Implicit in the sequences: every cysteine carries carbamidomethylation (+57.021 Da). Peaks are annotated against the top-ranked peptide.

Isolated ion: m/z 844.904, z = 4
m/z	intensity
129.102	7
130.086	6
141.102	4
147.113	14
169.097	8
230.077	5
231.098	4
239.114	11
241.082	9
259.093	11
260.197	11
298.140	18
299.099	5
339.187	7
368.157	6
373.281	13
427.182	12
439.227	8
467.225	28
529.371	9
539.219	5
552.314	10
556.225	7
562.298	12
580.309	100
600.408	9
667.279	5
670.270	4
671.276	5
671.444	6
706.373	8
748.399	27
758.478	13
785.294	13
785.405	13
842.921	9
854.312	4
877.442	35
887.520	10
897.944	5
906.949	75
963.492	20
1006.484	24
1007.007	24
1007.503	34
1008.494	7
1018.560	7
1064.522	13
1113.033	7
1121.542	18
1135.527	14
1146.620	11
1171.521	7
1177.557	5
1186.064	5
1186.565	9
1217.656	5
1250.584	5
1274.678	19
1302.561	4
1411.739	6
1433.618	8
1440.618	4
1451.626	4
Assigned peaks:
147.113,y_1 +K
260.197,y_2 +I
373.281,y_3 +L
529.371,y_5 +GV
600.408,y_6 +A
671.444,y_7 +A
758.478,y_8 +S
887.520,y_9 +E
1018.560,y_10 +M
1146.620,y_12 +GA
1217.656,y_13 +A
1274.678,y_14 +G
1411.739,y_15 +H
706.373,y_15²⁺
785.405,y_17²⁺ +GT
842.921,y_18²⁺ +D
906.949,y_20²⁺ +GA
963.492,y_21²⁺ +L
1007.007,y_22²⁺ +S
1064.522,y_23²⁺ +D
1121.542,y_24²⁺ +N
1186.064,y_25²⁺ +E
1250.584,y_26²⁺ +E
239.114,b_2 +HT
368.157,b_3 +E
467.225,b_4 +V
580.309,b_5 +L
339.187,b_6²⁺ +P
748.399,b_7 +A
877.442,b_8 +E
439.227,b_8²⁺
1006.484,b_9 +E
1135.527,b_10 +E
1451.626,b_13 +NDS
129.102,y_1-H2O
130.086,y_1-NH3
897.944,y_20-H2O²⁺
1113.033,y_24-NH3²⁺
1177.557,y_25-NH3²⁺
562.298,b_5-H2O
1433.618,b_13-H2O
1171.521,b_24-NH3²⁺
552.314,a_5
141.102,int. PA-CO
169.097,int. PA
230.077,int. ND
231.098,int. TE
241.082,int. EE-H2O
259.093,int. EE
298.140,int. PAE
427.182,int. PAEE
556.225,int. PAEEE
670.270,int. PAEEEN
1007.503,y_22²⁺+i
1186.565,y_25²⁺+i
Candidate: HTEVLPAEEENDSLGADGTHGAGAMESAAGVLIK (very high)
Elemental formula: C141H226N40O54S | Calculated monoisotopic mass: 3375.5889 Da | Share of listed intensity explained: 94% | Bond coverage: 28 of 33 | From protein: Enhancer of mRNA-decapping protein 4 (EDC4, Q6P2E9) | Position in protein: 474-507 | Observed mass: 3375.587 Da | Order taken from the database: H1-T2, G15-A16, G18-T19, G23-A24, G30-V31

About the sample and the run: Biological source: Homo sapiens. Sample details: material: stress granule immunoprecipitate; genotype: FUS P525L; treatment: anti-GFP pull-down (GFP-G3BP1); stress: sodium arsenite 0.5 mM. Proteins were cut into peptides with trypsin. Which instrument and fragmentation? Orbitrap Exploris 480 and HCD.